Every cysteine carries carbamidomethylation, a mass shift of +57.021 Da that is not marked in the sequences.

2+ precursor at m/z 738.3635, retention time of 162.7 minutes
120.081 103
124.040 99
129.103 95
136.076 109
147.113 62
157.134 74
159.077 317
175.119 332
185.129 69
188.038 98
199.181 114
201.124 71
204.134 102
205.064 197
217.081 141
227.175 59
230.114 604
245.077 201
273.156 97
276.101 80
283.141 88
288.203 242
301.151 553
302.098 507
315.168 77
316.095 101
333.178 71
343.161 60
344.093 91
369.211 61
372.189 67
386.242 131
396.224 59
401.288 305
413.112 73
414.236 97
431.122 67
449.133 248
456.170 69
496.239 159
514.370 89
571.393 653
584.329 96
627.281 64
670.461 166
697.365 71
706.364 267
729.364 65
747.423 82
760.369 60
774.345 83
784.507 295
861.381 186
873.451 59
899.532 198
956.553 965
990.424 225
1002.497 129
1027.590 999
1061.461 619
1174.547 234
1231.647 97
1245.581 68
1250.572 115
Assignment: DEGM(ox)AGDNVGLLLR
Match confidence: 0.99
Elemental formula: C60H102N18O23S; Precursor error: +2.6 ppm; Share of listed intensity explained: 53%; Backbone bonds with an ion: 12 of 13; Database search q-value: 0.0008; Precursor neutral mass: 1474.712 Da; Specificity: one end was not made by the enzyme; Residues whose order the peaks leave open: D1-E2
Identified fragments:
120.081 103 ?
124.040 99 ?
129.103 95 ?
136.076 109 ?
147.113 62 ?
157.134 74 ?
159.077 317 ?
175.119 332 y1+
185.129 69 ?
188.038 98 ?
199.181 114 LL-CO internal
201.124 71 ?
204.134 102 ?
205.064 197 GM(ox) internal
217.081 141 a2+
227.175 59 LL internal
230.114 604 ?
245.077 201 b2+
273.156 97 ?
276.101 80 GM(ox)A internal
283.141 88 ?
288.203 242 y2+
301.151 553 ?
302.098 507 b3+
315.168 77 ?
316.095 101 ?
333.178 71 ?
343.161 60 ?
344.093 91 ?
369.211 61 ?
372.189 67 ?
386.242 131 ?
396.224 59 ?
401.288 305 y3+
413.112 73 ?
414.236 97 ?
431.122 67 b4-H2O+
449.133 248 b4+
456.170 69 b5-CH4SO+
496.239 159 ?
514.370 89 y4+
571.393 653 y5+
584.329 96 ?
627.281 64 ?
670.461 166 y6+
697.365 71 ?
706.364 267 precursor-CH4SO++
729.364 65 precursor-H2O++
747.423 82 ?
760.369 60 ?
774.345 83 ?
784.507 295 y7+
861.381 186 ?
873.451 59 ?
899.532 198 y8+
956.553 965 y9+
990.424 225 ?
1002.497 129 ?
1027.590 999 y10+
1061.461 619 ?
1174.547 234 ?
1231.647 97 y12+
1245.581 68 ?
1250.572 115 ?

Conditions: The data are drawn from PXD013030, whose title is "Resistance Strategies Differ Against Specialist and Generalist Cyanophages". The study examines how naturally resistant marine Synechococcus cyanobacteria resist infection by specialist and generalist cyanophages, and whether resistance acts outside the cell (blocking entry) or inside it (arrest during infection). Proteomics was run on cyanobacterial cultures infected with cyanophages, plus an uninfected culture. The sample: organism: Synechococcus; treatment: cyanophage infection. Protein digestion was performed with trypsin. Acquisition: HCD on Q Exactive.